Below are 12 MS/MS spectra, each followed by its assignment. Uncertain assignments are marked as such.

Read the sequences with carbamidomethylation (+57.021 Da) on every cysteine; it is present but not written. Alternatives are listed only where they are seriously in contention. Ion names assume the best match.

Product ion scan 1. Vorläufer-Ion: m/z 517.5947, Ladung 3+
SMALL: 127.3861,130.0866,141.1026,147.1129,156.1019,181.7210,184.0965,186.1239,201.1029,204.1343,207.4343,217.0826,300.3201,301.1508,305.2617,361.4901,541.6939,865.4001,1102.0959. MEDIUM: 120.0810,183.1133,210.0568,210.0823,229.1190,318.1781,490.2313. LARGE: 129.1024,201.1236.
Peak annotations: 201.1236 = a2, 129.1024 = y1-H2O, 120.0810 = immonium F, 490.2313 = y5, 318.1781 = y3, 229.1190 = b2, 204.1343 = y2, 865.4001 = y8, 301.1508 = y3-NH3, 130.0866 = y1-NH3, 217.0826 = internal DT, 147.1129 = y1, 186.1239 = y2-H2O
Potential peptides:
  DLDTLKDFIGDNGK (90%)

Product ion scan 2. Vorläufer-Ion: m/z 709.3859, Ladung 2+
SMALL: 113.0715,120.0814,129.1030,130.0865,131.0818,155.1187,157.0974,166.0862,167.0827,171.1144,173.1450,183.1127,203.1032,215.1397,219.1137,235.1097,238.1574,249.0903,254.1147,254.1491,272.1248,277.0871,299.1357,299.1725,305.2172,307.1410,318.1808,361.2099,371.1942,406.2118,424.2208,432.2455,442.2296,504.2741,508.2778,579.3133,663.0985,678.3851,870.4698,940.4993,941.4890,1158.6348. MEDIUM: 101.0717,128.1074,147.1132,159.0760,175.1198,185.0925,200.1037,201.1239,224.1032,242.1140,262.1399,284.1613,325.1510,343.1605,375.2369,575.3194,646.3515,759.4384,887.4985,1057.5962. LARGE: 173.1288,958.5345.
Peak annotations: 958.5345 = y9, 173.1288 = internal TV-CO, 887.4985 = y8, 343.1605 = b4-H2O, 646.3515 = y6, 759.4384 = y7, 185.0925 = internal TT-H2O, 1057.5962 = y10, 201.1239 = internal TV, 159.0760 = b2, 575.3194 = y5, 242.1140 = b3-H2O, 375.2369 = y3, 175.1198 = y1, 200.1037 = internal AQ, 101.0717 = immonium Q, 272.1248 = internal AAE, 442.2296 = b5-H2O, 941.4890 = y9-NH3, 254.1147 = internal AAE-H2O, 1158.6348 = y11, 504.2741 = y4, 183.1127 = internal TV-H2O, 203.1032 = internal TT, 299.1725 = internal VAQ, 870.4698 = y8-NH3, 131.0818 = a2, 171.1144 = internal VA
Potential peptides:
  ASTTVAQLAAELSR (99%)

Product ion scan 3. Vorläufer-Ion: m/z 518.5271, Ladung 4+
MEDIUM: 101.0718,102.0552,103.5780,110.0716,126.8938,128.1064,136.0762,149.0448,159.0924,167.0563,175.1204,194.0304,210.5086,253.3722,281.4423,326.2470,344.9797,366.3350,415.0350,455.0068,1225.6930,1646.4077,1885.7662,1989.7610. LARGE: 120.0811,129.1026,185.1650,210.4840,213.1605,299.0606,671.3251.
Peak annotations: 185.1650 = a2, 120.0811 = immonium F, 213.1605 = b2, 671.3251 = y5, 159.0924 = immonium W, 101.0718 = immonium Q, 110.0716 = immonium H, 326.2470 = b3, 175.1204 = y1
Potential peptides:
  VLLVQGSGFNWAKPDHFR (60%)

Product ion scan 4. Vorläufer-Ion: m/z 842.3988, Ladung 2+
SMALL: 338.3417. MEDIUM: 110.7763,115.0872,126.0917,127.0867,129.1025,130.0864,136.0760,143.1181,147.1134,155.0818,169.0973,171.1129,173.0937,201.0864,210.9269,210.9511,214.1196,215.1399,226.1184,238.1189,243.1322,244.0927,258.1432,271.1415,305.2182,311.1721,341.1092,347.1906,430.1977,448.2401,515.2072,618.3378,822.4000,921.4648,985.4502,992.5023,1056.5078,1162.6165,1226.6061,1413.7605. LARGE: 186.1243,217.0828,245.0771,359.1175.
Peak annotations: 245.0771 = b2, 359.1175 = b3, 186.1243 = internal NV-CO, 217.0828 = a2, 1056.5078 = y10, 171.1129 = internal GI, 992.5023 = y10-CH4SO, 448.2401 = y4, 1226.6061 = y12, 147.1134 = y1, 129.1025 = y1-H2O, 515.2072 = b5, 214.1196 = internal NV, 985.4502 = y9, 921.4648 = y9-CH4SO, 822.4000 = y8, 143.1181 = internal GI-CO, 341.1092 = b3-H2O, 271.1415 = internal NVG, 347.1906 = y3, 136.0760 = immonium Y, 201.0864 = internal AE, 618.3378 = y6, 215.1399 = internal LT, 130.0864 = y1-NH3, 258.1432 = y2-H2O, 244.0927 = internal EN
Potential peptides:
  DENVGIAYGM[Oxidation]GLTAEK (99%)

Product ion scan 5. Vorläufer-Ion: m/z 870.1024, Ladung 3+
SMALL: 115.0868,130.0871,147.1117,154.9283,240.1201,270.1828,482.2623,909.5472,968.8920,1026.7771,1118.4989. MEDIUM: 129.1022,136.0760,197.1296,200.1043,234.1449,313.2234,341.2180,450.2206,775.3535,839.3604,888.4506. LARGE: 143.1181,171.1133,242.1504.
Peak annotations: 171.1133 = b2, 242.1504 = b3, 143.1181 = a2, 341.2180 = b4, 839.3604 = y8, 313.2234 = a4, 234.1449 = y2, 129.1022 = y1-H2O, 775.3535 = y8-CH4SO, 136.0760 = immonium Y, 450.2206 = y4, 909.5472 = b9, 147.1117 = y1, 130.0871 = y1-NH3, 270.1828 = internal AVV
Potential peptides:
  VAAVVAELRPDGSYEVIGM[Oxidation]GQSESK (90%)

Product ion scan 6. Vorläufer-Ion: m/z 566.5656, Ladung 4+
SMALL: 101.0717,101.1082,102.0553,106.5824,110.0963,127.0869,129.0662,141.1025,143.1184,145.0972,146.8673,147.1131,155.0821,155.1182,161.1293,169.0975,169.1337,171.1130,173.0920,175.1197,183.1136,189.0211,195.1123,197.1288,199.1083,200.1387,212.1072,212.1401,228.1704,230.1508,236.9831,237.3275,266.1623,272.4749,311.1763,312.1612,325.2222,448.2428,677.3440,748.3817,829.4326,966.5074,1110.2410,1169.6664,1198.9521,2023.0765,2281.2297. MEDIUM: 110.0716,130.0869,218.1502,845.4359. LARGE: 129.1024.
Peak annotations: 129.1024 = y1-H2O, 110.0716 = immonium H, 218.1502 = y2, 130.0869 = y1-NH3, 845.4359 = y9, 147.1131 = y1, 677.3440 = y7, 748.3817 = y8, 325.2222 = internal KPV, 200.1387 = b2, 102.0553 = immonium E, 101.1082 = a1, 101.0717 = immonium Q, 183.1136 = b2-NH3, 966.5074 = b9, 1169.6664 = y12, 829.4326 = b8, 448.2428 = y4, 311.1763 = b3-H2O, 312.1612 = b3-NH3
Potential peptides:
  KAEQTGTLHKPVKPAGATTEAK (90%)

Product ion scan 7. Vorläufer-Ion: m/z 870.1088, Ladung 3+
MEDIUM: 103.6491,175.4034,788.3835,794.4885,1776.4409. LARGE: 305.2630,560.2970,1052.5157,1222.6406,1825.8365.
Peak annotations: 1052.5157 = y10, 560.2970 = y6, 1222.6406 = y12
Potential peptides:
  QGATVIGTATSEAGAAGITDYLGADGLK (60%)

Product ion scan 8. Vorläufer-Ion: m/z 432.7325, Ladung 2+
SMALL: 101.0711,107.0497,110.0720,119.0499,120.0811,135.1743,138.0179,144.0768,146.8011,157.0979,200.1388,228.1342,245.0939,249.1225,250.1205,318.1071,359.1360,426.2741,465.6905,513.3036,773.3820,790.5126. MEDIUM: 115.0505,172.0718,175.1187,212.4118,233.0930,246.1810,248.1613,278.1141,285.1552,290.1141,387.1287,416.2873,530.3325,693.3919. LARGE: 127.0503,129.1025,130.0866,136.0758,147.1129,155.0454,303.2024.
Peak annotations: 136.0758 = immonium Y, 147.1129 = y1, 129.1025 = y1-H2O, 130.0866 = y1-NH3, 303.2024 = y3, 155.0454 = b2-NH3, 172.0718 = b2, 416.2873 = y4, 693.3919 = y6, 530.3325 = y5, 278.1141 = internal NY, 246.1810 = y2, 285.1552 = internal NIG, 513.3036 = y5-NH3, 228.1342 = internal NI, 144.0768 = a2, 157.0979 = internal GV, 200.1388 = internal NI-CO, 250.1205 = internal NY-CO, 318.1071 = b3-NH3
Potential peptides:
  GNYNIGVK (99%)

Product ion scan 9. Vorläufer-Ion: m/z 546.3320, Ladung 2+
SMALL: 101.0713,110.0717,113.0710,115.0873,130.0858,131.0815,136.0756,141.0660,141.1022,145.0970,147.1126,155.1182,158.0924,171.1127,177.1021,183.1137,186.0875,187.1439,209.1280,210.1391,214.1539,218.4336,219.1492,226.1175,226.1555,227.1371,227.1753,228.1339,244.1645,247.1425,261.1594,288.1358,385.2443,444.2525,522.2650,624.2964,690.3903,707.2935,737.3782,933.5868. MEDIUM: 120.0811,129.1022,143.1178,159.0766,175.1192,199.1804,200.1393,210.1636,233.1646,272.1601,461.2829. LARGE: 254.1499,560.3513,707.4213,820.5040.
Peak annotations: 254.1499 = b3-H2O, 707.4213 = y6, 820.5040 = y7, 560.3513 = y5, 120.0811 = immonium F, 175.1192 = y1, 461.2829 = y4, 272.1601 = b3, 159.0766 = b2, 199.1804 = internal IL-CO, 233.1646 = internal LF-CO, 261.1594 = internal LF, 227.1753 = internal IL, 131.0815 = a2, 141.0660 = b2-H2O, 219.1492 = internal FV-CO, 385.2443 = b4, 933.5868 = y8, 158.0924 = y1-NH3, 244.1645 = a3, 690.3903 = y6-NH3, 247.1425 = internal FV, 444.2525 = y4-NH3
Potential peptides:
  GTILFVGTKR (99%)

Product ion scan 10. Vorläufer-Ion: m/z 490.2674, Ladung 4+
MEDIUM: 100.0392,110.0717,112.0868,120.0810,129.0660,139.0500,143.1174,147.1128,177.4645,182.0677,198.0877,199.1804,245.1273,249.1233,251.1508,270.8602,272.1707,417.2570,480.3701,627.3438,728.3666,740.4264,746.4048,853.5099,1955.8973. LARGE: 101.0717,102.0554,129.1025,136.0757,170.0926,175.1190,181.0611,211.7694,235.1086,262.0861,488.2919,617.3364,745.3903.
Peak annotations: 101.0717 = immonium Q, 175.1190 = y1, 617.3364 = y5, 262.0861 = b2, 488.2919 = y4, 102.0554 = immonium E, 745.3903 = y6, 198.0877 = b2-CH4SO, 728.3666 = y6-NH3, 417.2570 = y3, 112.0868 = immonium R-NH3
Potential peptides:
  NM[Oxidation]LIDRELLVQEANKR (90%)

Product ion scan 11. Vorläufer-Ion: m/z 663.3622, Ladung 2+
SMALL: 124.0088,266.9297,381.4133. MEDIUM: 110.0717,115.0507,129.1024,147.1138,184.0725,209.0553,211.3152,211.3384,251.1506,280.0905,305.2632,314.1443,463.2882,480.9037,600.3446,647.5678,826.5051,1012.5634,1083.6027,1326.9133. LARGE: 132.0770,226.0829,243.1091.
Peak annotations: 243.1091 = b2, 226.0829 = b2-NH3, 129.1024 = y1-H2O, 110.0717 = immonium H, 1083.6027 = y10, 600.3446 = y5, 463.2882 = y4, 826.5051 = y7, 314.1443 = b3, 1012.5634 = y9, 147.1138 = y1, 251.1506 = internal IH
Potential peptides:
  NQADALIHSTKK (99%)

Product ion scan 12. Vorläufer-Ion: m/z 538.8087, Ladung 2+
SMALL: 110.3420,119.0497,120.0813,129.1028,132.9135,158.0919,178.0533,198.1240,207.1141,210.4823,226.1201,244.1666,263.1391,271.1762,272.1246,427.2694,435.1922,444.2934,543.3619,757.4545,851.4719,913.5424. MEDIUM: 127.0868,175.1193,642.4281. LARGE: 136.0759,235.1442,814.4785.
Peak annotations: 136.0759 = immonium Y, 235.1442 = a2, 814.4785 = y8, 642.4281 = y6, 175.1193 = y1, 263.1391 = b2, 543.3619 = y5, 272.1246 = internal VGD, 444.2934 = y4, 913.5424 = y9, 271.1762 = y2-NH3, 158.0919 = y1-NH3, 435.1922 = b4, 757.4545 = y7, 427.2694 = y4-NH3
Potential peptides:
  YVGDVVGVLR (99%)

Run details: Biological source: Cupriavidus necator H16. Proteolysis was carried out with trypsin. Instrument used: Q Exactive HF. Multiply charged fragments may be listed at their singly charged m/z, since the data were charge-deconvoluted.